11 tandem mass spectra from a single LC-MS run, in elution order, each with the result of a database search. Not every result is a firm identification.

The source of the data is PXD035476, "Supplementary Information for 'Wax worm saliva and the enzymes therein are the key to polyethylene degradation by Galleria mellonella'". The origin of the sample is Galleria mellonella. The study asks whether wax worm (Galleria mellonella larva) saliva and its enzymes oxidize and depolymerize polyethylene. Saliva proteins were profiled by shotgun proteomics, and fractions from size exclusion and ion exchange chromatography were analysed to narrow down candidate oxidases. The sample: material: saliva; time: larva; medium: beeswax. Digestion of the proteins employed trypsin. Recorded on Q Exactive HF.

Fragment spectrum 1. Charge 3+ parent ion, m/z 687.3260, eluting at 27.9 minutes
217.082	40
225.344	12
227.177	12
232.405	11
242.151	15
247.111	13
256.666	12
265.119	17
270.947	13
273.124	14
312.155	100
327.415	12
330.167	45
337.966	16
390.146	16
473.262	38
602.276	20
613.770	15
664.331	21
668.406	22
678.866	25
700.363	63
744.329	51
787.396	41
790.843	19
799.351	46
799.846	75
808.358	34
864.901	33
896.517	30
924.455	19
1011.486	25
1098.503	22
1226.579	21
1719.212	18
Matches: {"DTLLQC[Carbamidomethyl]TQSSHSPEALDR at M+2": "99%"}
Formula: C83H136N26O33S
Source protein: Uncharacterized protein LOC113518496 (LOC113518496, A0ABM3N2F4)
Location: 417-434
Marked peaks: 217.082: b2; 227.177: internal LL; 242.151: internal LQ; 312.155: b3-H2O; 330.167: b3; 390.146: internal QC[Carbamidomethyl]T; 700.363: y6; 744.329: y13++; 787.396: y7; 799.351: y14-H2O++; 799.846: y14-NH3++; 808.358: y14++; 864.901: y15++; 924.455: y8; 1011.486: y9; 1226.579: y11

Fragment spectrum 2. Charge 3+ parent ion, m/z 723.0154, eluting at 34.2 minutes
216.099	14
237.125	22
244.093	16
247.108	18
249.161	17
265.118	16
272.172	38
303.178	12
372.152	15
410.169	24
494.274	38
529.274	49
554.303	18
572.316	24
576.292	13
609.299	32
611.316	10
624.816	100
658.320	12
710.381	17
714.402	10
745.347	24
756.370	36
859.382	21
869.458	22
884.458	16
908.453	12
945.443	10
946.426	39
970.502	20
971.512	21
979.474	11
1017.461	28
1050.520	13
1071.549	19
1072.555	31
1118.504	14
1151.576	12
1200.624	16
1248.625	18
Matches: {"M[Oxidation]PITIPTNYTASNSEPEQR at M+2": "99%"}
Formula: C91H145N25O34S
Marked peaks: 303.178: y2; 529.274: y4; 554.303: b5-H2O; 572.316: b5; 658.320: y5; 745.347: y6; 859.382: y7; 884.458: b8; 946.426: y8; 1017.461: y9; 1118.504: y10

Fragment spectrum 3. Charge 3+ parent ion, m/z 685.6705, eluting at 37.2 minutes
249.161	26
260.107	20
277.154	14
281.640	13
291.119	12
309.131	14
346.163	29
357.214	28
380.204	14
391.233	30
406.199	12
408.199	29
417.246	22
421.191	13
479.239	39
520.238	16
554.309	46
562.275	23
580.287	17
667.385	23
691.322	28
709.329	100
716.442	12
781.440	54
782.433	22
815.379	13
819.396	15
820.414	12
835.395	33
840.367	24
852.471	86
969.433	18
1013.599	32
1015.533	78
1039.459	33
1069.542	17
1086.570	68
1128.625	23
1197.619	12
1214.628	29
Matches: {"HGNVATEMQAYANLHLER at M+1": "99%"}
Formula: C87H136N28O28S
Marked peaks: 260.107: internal MQ; 281.640: b6-H2O++; 291.119: b3-H2O; 309.131: b3; 346.163: b7-H2O++; 380.204: a4; 408.199: b4; 417.246: y3; 479.239: b5; 520.238: b10++; 554.309: y4; 562.275: b6-H2O; 580.287: b6; 667.385: y5; 691.322: b7-H2O; 709.329: b7; 781.440: y6; 840.367: b8; 852.471: y7; 1015.533: y8; 1039.459: b10; 1069.542: y9-NH3; 1086.570: y9; 1214.628: y10

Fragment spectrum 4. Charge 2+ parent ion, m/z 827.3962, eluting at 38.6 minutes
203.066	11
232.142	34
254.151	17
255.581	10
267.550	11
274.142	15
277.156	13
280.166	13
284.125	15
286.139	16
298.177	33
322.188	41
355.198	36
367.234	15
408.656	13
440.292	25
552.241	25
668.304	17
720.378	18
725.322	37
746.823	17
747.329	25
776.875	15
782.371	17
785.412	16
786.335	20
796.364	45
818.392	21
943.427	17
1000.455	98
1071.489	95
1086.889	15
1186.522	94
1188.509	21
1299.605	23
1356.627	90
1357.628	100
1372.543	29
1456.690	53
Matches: {"TPVGLDAGFAGYGTD[Carbamidomethyl]R": "35%"}
Marked peaks: 254.151: internal PVG; 280.166: b3-H2O; 286.139: internal GLD; 298.177: b3; 355.198: b4; 367.234: internal PVGL; 668.304: y5; 725.322: y6; 776.875: y15++; 796.364: y7; 818.392: precursor-H2O++; 943.427: y8; 1000.455: y9; 1071.489: y10; 1186.522: y11; 1299.605: y12; 1356.627: y13; 1357.628: y13 iso1

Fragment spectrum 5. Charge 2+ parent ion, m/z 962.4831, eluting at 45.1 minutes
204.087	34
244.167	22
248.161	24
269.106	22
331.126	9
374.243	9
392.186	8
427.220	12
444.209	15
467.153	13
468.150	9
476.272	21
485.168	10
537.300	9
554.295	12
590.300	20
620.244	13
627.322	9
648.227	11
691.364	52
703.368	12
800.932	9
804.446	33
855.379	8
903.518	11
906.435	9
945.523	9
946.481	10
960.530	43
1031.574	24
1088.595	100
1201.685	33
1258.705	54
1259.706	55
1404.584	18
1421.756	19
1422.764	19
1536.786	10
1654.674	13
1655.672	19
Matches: {"AN[Deamidated]NSNYGLGAGVITNDITK at M+1": "40%", "ANNSN[Deamidated]YGLGAGVITNDITK at M+1": "30%", "ANN[Deamidated]SNYGLGAGVITNDITK at M+1": "25%"}
Source protein: Aldehyde dehydrogenase X, mitochondrial-like (LOC113512477, A0A6J1WLD3)
Location: 406-424
Marked peaks (top candidate): 248.161: y2; 331.126: internal TND; 444.209: internal ITND; 476.272: y4; 485.168: b5-NH3; 648.227: b6-NH3; 691.364: y6; 804.446: y7; 903.518: y8; 960.530: y9; 1031.574: y10; 1088.595: y11; 1201.685: y12; 1258.705: y13; 1259.706: y13 iso1; 1421.756: y14; 1422.764: y14 iso1

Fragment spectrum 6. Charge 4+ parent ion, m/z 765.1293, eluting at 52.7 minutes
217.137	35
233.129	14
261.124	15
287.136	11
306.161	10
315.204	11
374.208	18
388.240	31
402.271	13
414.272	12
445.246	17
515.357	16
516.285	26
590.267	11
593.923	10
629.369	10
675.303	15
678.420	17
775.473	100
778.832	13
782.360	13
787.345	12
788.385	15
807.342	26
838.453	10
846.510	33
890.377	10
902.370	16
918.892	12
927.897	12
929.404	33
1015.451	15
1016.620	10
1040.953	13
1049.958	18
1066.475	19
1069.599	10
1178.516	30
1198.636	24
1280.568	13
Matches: {"MLPHDAHAIGNHEFDDGPSGLAPYLAALK": "90%"}
Formula: C137H205N37O41S
Precursor mass error: +2.2 ppm
Marked peaks: 217.137: a2; 233.129: internal PY-CO; 261.124: internal PY; 374.208: internal PYL; 388.240: y7++; 402.271: y4; 445.246: internal LAPY; 515.357: y5; 516.285: internal PYLAA; 629.369: y13++; 678.420: y6; 775.473: y7; 846.510: y8; 929.404: b17++; 1016.620: y10; 1040.953: b20-H2O++; 1049.958: b20++

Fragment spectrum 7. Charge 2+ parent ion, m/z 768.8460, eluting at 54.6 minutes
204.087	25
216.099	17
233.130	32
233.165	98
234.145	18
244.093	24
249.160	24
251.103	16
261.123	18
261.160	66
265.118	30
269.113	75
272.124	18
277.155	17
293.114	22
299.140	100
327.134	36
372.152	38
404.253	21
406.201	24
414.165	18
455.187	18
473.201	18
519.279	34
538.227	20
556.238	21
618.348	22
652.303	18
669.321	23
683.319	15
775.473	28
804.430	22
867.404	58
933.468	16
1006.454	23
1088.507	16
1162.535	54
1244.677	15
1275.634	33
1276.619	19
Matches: {"NEQTTLFN[Deamidated]GVYYS": "85%"}
Formula: C69H97N15O25
Precursor mass error: -0.4 ppm
Source protein: Antichymotrypsin-2 isoform X10 (LOC113511617, A0A6J1WIX3)
Location: 383-395
Marked peaks: 216.099: a2; 244.093: b2; 251.103: y2-H2O; 269.113: y2; 272.124: internal N[Deamidated]GV; 372.152: b3; 414.165: y3-H2O; 455.187: b4-H2O; 473.201: b4; 556.238: b5-H2O; 669.321: b6-H2O; 1006.454: b9

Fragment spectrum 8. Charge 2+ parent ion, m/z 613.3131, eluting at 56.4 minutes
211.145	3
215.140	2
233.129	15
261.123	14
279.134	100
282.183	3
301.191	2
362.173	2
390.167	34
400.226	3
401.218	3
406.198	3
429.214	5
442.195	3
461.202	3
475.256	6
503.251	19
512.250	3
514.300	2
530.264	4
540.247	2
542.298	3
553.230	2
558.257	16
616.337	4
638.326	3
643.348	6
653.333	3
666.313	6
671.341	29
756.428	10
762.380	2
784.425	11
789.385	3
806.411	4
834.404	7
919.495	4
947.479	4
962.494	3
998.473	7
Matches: {"IPAPYEIYPY": "99%"}
Formula: C62H84N10O16
Precursor mass error: +4.1 ppm
Marked peaks: 211.145: b2; 261.123: y2-H2O; 279.134: y2; 282.183: b3; 390.167: internal PYE; 406.198: internal YEI; 429.214: internal PAPY; 442.195: y3; 461.202: internal APYE; 503.251: internal PYEI; 514.300: a5; 542.298: b5; 558.257: internal PAPYE; 643.348: a6; 653.333: b6-H2O; 666.313: y5-H2O; 671.341: b6; 756.428: a7; 784.425: b7; 919.495: a8; 947.479: b8

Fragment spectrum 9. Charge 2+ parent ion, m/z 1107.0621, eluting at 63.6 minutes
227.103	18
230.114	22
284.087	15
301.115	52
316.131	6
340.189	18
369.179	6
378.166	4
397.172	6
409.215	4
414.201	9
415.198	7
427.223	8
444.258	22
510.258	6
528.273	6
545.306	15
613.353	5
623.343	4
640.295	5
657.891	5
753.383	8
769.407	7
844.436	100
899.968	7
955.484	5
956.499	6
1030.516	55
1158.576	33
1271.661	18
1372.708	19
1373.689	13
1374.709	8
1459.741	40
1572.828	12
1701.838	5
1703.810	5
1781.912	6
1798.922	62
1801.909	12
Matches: {"GNELPELSTLQWPAMTPTAR at M+1": "99%"}
Formula: C97H154N26O31S
Marked peaks: 227.103: internal PE; 284.087: b3-NH3; 301.115: b3; 340.189: internal ELP; 397.172: b4-NH3; 414.201: b4; 427.223: internal PELS; 444.258: y4; 545.306: y5; 640.295: b6; 753.383: b7; 844.436: y8; 899.968: y16++; 956.499: y17++; 1030.516: y9; 1158.576: y10; 1271.661: y11; 1372.708: y12; 1459.741: y13; 1572.828: y14; 1798.922: y16

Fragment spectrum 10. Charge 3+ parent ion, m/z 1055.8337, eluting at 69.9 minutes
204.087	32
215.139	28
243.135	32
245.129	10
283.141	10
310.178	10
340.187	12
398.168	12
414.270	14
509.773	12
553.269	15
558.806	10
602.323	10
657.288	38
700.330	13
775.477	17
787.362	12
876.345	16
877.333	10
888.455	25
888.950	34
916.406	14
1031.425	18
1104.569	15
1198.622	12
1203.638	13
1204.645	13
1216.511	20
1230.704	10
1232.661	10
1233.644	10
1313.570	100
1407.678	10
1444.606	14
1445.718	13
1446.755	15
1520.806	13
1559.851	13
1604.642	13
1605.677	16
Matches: {"LESPLELAEHIN[Deamidated]VIC[Carbamidomethyl]MPGQDESFDQYK at M+2": "85%"}
Formula: C138H211N33O48S2
Source protein: Phenoloxidase-activating factor 2-like (LOC113517143, A0A6J1WQ96)
Location: 241-267
Marked peaks: 215.139: a2; 243.135: b2; 283.141: internal PGQ; 310.178: y2; 340.187: internal PLE; 398.168: internal PGQD; 553.269: y4; 657.288: y11++; 700.330: y5; 787.362: y6; 916.406: y7; 1031.425: y8; 1216.511: y10; 1232.661: b11; 1313.570: y11; 1444.606: y12; 1446.755: b13; 1559.851: b14; 1604.642: y13

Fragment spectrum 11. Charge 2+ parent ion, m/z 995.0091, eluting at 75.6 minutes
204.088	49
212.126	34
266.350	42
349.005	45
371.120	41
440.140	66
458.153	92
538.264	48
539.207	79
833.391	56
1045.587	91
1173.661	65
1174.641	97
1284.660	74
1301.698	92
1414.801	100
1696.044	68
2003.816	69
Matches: {"EGSDSVLQQLN[Deamidated]ALASSLQK": "40%", "EGSDSVLQQLNALASSLQ[Deamidated]K": "10%"}
Marked peaks (top candidate): 371.120: b4-H2O; 458.153: b5-H2O; 1045.587: y10; 1173.661: y11; 1284.660: y12-NH3; 1301.698: y12; 1414.801: y13